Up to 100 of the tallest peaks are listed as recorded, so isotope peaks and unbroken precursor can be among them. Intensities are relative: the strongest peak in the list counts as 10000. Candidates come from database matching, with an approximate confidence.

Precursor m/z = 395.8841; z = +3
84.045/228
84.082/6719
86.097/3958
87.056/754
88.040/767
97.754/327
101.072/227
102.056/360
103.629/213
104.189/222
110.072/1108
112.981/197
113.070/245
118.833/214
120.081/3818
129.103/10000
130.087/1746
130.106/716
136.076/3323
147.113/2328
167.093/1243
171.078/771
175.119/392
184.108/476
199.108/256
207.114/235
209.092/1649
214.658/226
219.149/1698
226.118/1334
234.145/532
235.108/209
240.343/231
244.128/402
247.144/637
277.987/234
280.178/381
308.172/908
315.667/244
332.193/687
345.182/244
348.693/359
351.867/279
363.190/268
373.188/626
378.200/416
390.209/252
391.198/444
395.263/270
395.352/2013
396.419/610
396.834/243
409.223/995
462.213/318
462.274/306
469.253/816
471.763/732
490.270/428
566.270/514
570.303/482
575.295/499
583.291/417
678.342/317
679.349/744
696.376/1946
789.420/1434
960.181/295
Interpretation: DKFVLNHNAK, very high, 99%
PTMs: none | Theoretical neutral mass: 1184.6302 Da | Mass error: +0.2 ppm | Explained intensity: 63% | Bond coverage: 7 of 9 | Neutral mass: 1184.630 Da | Stretches of unproven order: D1-K2, N8-A9
Peaks accounted for:
147.113 → y1
332.193 → y3
469.253 → y4
583.291 → y5
696.376 → y6
348.693 → y6++
471.763 → y8++
244.128 → b2
391.198 → b3
490.270 → b4
129.103 → y1-H2O
130.087 → y1-NH3
566.270 → y5-NH3
679.349 → y6-NH3
226.118 → b2-H2O
373.188 → b3-H2O
88.040 → a1
462.274 → a4
390.209 → parent-NH3+++
84.082 → immonium K-NH3
86.097 → immonium L/I
87.056 → immonium N
110.072 → immonium H
120.081 → immonium F
130.106 → y1-H2O M+1

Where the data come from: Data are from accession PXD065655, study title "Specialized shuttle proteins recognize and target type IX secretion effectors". Organism(s): Flavobacterium johnsoniae. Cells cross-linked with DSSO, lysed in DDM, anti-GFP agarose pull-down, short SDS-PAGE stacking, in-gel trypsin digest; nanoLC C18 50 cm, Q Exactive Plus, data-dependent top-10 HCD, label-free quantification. The sample: strain: CJ1827 (streptomycin-resistant derivative of ATCC 17061); material: cell lysate; medium: Casitone Yeast Extract (CYE); extract: anti-GFP co-immunoprecipitation after DSSO cross-linking. Proteolysis was carried out with trypsin. The peptides were measured on Q Exactive Plus. Charge deconvolution was applied to those fragments whose charge was readable.